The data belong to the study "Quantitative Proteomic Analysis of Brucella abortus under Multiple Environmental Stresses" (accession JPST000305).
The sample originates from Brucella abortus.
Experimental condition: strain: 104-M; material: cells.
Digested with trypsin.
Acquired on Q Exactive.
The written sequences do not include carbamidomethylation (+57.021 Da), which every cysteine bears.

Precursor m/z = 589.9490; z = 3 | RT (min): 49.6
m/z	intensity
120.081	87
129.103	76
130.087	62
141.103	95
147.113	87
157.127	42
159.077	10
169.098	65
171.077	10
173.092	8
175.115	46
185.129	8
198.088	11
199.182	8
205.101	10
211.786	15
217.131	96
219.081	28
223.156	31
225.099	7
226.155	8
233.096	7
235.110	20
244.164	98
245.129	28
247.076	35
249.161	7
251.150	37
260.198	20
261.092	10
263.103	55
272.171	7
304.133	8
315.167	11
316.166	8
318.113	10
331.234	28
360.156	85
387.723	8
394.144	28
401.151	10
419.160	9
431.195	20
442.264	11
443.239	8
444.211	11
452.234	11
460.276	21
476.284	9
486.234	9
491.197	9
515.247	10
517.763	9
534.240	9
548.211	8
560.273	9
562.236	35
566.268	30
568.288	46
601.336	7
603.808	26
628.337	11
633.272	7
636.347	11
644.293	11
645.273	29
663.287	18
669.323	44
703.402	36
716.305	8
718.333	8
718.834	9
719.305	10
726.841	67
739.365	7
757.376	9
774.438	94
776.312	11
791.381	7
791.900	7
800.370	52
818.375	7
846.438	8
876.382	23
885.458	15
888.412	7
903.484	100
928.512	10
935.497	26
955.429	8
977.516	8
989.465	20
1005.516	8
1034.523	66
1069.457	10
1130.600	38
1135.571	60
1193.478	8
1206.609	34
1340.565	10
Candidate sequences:
- APFDMATMEADKEAIK [confident]
Modifications: none; Molecular formula: C76H122N18O26S2; Precursor error: +1.8 ppm; Explained intensity: 68%; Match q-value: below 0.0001; From protein: Outer membrane protein assembly factor BamA (bamA, Q57CY5); Protein's organism: Brucella abortus; Residues whose order the peaks leave open: D11-K12
Explained peaks: 120.08 imm. F, 129.10 y1-H2O, 130.09 y1-NH3, 141.10 a2, 147.11 y1, 169.10 b2, 173.09 internal-AT, 185.13 internal-AI, 205.10 internal-TM-CO, 219.08 internal-DM-CO, 233.10 internal-TM, 235.11 internal-FD-CO, 245.13 internal-PF, 247.08 internal-DM, 260.20 y2, 261.09 internal-ME, 263.10 internal-FD, 304.13 internal-MAT, 315.17 internal-ADK, 316.17 b3, 318.11 internal-DMA, 331.23 y3, 360.16 internal-PFD, 387.72 y7²⁺, 394.14 internal-FDM, 419.16 internal-DMAT, 431.20 b4, 442.26 y4-H2O, 443.24 y8-H2O²⁺, 444.21 internal-EADK, 460.28 y4, 491.20 internal-PFDM, 517.76 y9²⁺, 534.24 a5, 562.24 b5, 566.27 y15³⁺, 568.29 y10²⁺, 603.81 y11²⁺, 633.27 b6, 663.29 internal-PFDMAT, 669.32 y12²⁺, 703.40 y6, 716.31 b7-H2O, 718.33 y13-NH3²⁺, 718.83 y13-NH3²⁺ M+1, 719.31 b13²⁺, 726.84 y13²⁺, 774.44 y7, 800.37 y14²⁺, 903.48 y8, 1034.52 y9, 1135.57 y10, 1206.61 y11